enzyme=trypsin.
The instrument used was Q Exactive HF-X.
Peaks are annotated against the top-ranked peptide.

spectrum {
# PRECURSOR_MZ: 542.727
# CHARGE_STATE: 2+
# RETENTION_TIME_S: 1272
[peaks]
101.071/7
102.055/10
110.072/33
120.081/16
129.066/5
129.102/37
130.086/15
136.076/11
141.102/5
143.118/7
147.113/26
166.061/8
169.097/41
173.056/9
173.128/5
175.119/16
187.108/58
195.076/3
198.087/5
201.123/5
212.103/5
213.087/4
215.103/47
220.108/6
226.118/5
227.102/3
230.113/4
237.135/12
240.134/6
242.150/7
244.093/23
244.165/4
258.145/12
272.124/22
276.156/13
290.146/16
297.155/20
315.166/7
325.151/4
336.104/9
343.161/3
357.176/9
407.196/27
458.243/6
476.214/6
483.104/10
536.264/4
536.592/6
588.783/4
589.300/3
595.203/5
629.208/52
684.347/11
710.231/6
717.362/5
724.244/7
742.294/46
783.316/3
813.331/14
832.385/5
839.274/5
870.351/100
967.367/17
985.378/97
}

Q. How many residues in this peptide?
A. Length: 9 residues.

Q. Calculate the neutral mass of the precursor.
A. 1083.439 Da, which is the difference m/z − 1.00728 multiplied by 2.

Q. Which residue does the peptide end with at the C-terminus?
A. That is lysine (K).

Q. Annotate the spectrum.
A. 147.113 is y1; 276.156 is y2; 407.196 is y3; 629.208 is y4; 742.294 is y5; 813.331 is y6; 870.351 is y7; 985.378 is y8; 215.103 is b2; 272.124 is b3; 343.161 is b4; 129.102 is y1-18; 130.086 is y1-17; 258.145 is y2-18; 967.367 is y8-18; 325.151 is b4-18; 187.108 is a2; 315.166 is a4; 101.071 is GA-28 internal; 129.066 is GA internal; 173.056 is DG internal; 242.150 is GAL internal; 244.093 is DGA internal; 336.104 is LC[Cysteinyl] internal; 357.176 is DGAL internal; 483.104 is C[Cysteinyl]ME internal; 102.055 is imm E

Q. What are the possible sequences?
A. VDGALC[Cysteinyl]MEK
How sure: 90%

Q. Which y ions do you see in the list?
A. y1, y2, y3, y4, y5, y6, y7 and y8.

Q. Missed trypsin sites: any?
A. It has none.